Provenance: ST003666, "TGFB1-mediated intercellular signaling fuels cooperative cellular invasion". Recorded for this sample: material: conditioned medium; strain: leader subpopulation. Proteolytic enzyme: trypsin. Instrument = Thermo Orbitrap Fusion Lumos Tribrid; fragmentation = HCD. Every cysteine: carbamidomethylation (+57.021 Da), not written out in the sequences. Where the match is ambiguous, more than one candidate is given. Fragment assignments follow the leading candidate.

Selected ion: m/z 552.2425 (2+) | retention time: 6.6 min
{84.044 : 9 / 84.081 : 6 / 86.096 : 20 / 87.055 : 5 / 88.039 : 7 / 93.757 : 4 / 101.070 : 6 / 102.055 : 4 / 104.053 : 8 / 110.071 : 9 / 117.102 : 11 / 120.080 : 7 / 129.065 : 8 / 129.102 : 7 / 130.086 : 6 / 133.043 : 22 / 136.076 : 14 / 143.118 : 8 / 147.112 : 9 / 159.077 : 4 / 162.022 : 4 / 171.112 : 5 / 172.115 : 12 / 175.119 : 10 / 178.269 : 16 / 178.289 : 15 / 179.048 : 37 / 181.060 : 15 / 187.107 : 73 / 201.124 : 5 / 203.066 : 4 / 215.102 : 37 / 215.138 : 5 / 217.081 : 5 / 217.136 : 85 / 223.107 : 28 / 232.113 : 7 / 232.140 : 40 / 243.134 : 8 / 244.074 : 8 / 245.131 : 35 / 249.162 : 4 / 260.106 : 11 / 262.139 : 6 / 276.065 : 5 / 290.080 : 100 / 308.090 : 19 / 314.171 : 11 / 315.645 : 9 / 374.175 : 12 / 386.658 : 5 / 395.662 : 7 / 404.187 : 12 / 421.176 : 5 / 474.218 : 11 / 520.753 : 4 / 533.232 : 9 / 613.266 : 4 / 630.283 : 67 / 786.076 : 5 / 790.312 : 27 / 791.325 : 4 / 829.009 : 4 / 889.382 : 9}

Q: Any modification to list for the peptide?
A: None.

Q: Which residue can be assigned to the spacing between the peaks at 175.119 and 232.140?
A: The spacing comes out at 57.021. That corresponds to glycine (G), residue mass 57.021.

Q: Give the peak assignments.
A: immonium E-H2O 84.044, a1 88.039, immonium E 102.055, immonium C(cam) 133.043, y1 175.119, a2 187.107, b2 215.102, y2 232.140, b3 314.171, y6²⁺ 315.645, y7-H2O²⁺ 386.658, y7²⁺ 395.662, y4 404.187, y5 533.232, y6 630.283, y7 790.312, y8 889.382

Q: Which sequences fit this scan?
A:
1. DVVCPEGDGR | firm

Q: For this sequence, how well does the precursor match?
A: Against the calculated m/z of 552.2429, the error is -0.8 ppm.